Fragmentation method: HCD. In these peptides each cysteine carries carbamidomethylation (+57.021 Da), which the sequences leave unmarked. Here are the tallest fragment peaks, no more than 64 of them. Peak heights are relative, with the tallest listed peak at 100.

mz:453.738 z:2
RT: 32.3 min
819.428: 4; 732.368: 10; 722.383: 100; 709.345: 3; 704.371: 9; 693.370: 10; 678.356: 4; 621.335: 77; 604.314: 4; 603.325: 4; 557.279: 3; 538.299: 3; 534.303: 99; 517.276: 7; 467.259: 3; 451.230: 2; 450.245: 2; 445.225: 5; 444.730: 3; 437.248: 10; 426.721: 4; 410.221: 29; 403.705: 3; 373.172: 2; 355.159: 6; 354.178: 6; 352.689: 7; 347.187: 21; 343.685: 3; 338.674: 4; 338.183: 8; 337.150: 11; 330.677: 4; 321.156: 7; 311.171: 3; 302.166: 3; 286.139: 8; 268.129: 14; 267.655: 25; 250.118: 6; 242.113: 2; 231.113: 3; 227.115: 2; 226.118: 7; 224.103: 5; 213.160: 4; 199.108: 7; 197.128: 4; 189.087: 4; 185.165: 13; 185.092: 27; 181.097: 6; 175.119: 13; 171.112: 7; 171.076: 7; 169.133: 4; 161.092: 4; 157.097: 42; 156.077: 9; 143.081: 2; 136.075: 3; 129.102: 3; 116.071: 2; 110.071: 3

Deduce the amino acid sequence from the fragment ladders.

For precursor m/z 453.738 and charge 2+: neutral mass 905.461 Da.

The y series goes from the C-terminus, and its starting value is water plus a proton (19.018):
y1 175.119: +156.101 = R
y2 338.183: +163.064 = Y
y3 437.248: +99.065 = V
y4 534.303: +97.055 = P
y5 621.335: +87.032 = S
y6 722.383: +101.048 = T
y7 819.428: +97.045 = P
How far from the last y ion to MH+? 87.04 = S

Take a proton (1.007) as the start and read the b series from the N-terminus:
b2 185.092: +184.085 = possibly P + S (order not shown)
b3 286.139: +101.047 = T
b4 373.172: +87.033 = S

Match: SPTSPVYR, calculated mass 905.461 Da.

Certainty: 99%
Peak labels: 175.119 is y1 +R, 338.183 is y2 +Y, 437.248 is y3 +V, 534.303 is y4 +P, 267.655 is y4(2+), 621.335 is y5 +S, 311.171 is y5(2+), 722.383 is y6 +T, 819.428 is y7 +P, 410.221 is y7(2+), 185.092 is b2 +SP, 286.139 is b3 +T, 373.172 is b4 +S, 321.156 is y2-NH3, 517.276 is y4-NH3, 603.325 is y5-H2O, 604.314 is y5-NH3, 302.166 is y5-H2O(2+), 704.371 is y6-H2O, 352.689 is y6-H2O(2+), 268.129 is b3-H2O, 355.159 is b4-H2O, 157.097 is a2, 444.730 is precursor-H2O(2+), 445.225 is precursor-NH3(2+), 161.092 is TS-CO internal, 169.133 is PV-CO internal, 171.076 is TS-H2O internal, 171.112 is PT-CO internal, 181.097 is PT-H2O internal, 189.087 is TS internal, 197.128 is PV internal, 199.108 is PT internal, 136.075 is Y immonium